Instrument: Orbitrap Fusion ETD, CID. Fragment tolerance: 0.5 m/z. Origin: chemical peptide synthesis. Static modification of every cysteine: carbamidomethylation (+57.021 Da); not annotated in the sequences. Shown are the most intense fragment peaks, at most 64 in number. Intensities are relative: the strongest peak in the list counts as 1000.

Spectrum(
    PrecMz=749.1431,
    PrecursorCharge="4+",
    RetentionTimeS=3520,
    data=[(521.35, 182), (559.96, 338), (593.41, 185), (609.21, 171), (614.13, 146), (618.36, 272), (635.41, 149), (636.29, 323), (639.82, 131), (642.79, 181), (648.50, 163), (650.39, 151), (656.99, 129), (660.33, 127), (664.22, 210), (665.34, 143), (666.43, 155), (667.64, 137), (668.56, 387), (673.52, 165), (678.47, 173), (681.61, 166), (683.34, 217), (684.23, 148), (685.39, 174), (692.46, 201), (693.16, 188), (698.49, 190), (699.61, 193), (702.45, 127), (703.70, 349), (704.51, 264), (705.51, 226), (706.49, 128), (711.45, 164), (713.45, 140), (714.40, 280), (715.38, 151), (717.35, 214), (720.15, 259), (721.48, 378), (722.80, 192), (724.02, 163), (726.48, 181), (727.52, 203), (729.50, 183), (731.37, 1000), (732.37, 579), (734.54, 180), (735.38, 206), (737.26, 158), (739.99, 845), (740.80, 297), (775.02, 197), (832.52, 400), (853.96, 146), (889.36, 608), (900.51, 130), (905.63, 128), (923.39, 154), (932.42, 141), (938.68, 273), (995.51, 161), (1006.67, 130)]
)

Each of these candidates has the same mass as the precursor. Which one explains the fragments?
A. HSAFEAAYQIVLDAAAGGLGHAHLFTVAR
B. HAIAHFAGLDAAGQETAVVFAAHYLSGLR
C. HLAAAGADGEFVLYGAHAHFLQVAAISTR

It is A, HSAFEAAYQIVLDAAAGGLGHAHLFTVAR. The matched b and y ions number 18 for A, 5 for B and 5 for C.

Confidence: confident
Fragment annotation: 559.96 -> b10²⁺; 593.41 -> y5; 668.56 -> y13²⁺; 703.70 -> y14²⁺; 714.40 -> b7; 715.38 -> b7+i; 775.02 -> y16²⁺; 832.52 -> y17²⁺; 889.36 -> y18²⁺; 938.68 -> y19²⁺